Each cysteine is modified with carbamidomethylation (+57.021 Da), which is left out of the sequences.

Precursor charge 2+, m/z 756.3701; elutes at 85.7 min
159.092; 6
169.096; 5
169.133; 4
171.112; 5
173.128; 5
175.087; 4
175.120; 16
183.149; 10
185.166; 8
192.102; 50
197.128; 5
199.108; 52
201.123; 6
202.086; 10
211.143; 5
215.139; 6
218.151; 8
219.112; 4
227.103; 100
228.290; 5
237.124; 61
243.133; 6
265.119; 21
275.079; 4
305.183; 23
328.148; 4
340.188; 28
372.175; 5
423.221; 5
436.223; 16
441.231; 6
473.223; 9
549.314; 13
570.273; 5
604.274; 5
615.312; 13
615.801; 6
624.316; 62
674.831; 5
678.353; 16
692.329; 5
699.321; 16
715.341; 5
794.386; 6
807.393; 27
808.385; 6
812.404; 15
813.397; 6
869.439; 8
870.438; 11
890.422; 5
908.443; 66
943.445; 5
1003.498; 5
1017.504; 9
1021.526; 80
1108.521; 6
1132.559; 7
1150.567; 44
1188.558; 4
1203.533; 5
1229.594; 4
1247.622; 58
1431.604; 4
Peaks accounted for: 218.151 = y(2), 305.183 = y(3), 436.223 = y(4), 549.314 = y(5), 678.353 = y(6), 807.393 = y(7), 908.443 = y(8), 1021.526 = y(9), 1150.567 = y(10), 1247.622 = y(11), 624.316 = y(11)++, 674.831 = y(12)++, 265.119 = b(2), 201.123 = y(2)-NH3, 890.422 = y(8)-H2O, 1132.559 = y(10)-H2O, 615.312 = y(11)-H2O++, 615.801 = y(11)-NH3++, 237.124 = a(2), 171.112 = int(TP-CO), 197.128 = int(LT-H2O), 199.108 = int(TP), 215.139 = int(LT), 227.103 = int(PE), 243.133 = int(EL), 340.188 = int(PEL), 372.175 = int(EEL), 473.223 = int(ELTE), 699.321 = int(PELTEE)
Leading candidate: YTPELTEELMSAK - confident
PTMs: none
Chemical formula: C66H106N14O24S
Calculated mass: 1510.7225 Da
Share of listed intensity explained: 74%
Organism: Bombyx mori

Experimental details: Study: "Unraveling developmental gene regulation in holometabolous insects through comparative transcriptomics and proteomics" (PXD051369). The biological source of the sample is Bombyx mori. The sample: material: whole animal; time: pupa, day 3 post-pupation; stage: pupa. Peptides were produced with trypsin as the protease. Acquisition details: instrument Orbitrap Exploris 480, fragmentation HCD.